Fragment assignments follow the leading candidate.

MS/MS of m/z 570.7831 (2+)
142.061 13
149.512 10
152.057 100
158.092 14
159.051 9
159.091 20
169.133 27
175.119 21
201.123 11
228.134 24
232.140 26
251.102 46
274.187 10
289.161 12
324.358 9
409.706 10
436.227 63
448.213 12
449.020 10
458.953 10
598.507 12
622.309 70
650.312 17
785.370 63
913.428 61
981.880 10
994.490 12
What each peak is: 175.119 [y1], 289.161 [y2], 436.227 [y3], 622.309 [y4], 785.370 [y5], 913.428 [y6], 228.134 [b2], 158.092 [y1-NH3], 159.091 [Imm-W]
Suggested sequence: LNQYWFNR (0.99)
Molecular formula: C54H73N15O13; Theoretical neutral mass: 1139.5512 Da; Error: +0.4 ppm; Explained intensity: 50%; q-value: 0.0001; Species: Caenorhabditis elegans

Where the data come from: The sample analysed here came from Caenorhabditis elegans. Experimental condition: material: whole worm lysate, RNA bait pulldown; time: gravid adult; medium: NGM plates with E. coli HB101. Cleaved with trypsin. Recorded on Q Exactive. Where isotope peaks gave a fragment's charge, it was converted to its singly charged m/z.